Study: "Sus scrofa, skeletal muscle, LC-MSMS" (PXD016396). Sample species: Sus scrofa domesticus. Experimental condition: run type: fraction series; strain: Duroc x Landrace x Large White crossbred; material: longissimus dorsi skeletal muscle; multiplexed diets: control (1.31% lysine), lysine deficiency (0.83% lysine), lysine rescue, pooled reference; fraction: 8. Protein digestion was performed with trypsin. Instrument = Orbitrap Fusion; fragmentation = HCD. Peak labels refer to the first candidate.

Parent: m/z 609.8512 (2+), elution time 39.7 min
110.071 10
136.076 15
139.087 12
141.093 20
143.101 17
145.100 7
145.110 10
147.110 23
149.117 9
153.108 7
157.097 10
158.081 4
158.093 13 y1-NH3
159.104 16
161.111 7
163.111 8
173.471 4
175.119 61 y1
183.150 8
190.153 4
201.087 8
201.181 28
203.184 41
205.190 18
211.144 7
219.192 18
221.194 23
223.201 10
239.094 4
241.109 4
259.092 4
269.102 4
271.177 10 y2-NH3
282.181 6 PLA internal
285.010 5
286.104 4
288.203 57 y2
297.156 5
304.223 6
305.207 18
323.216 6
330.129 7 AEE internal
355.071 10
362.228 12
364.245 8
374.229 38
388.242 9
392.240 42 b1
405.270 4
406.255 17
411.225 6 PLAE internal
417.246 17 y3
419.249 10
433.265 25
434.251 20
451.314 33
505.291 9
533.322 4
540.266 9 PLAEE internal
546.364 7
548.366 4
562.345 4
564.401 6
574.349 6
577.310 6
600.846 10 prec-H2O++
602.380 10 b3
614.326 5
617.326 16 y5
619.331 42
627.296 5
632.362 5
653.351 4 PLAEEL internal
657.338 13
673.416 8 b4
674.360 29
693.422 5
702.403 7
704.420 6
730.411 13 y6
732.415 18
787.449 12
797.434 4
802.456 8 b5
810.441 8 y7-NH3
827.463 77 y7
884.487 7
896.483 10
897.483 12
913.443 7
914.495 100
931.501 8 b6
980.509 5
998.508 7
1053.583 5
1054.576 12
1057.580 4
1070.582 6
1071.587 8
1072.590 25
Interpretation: [iTRAQ8plex]-SPLAEELR
Assignment confidence: 99%
Modifications: an iTRAQ 8-plex tag on the N-terminus
Precursor error: -3.6 ppm
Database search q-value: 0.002
Observed mass: 1217.688 Da
Termini: one end was not made by the enzyme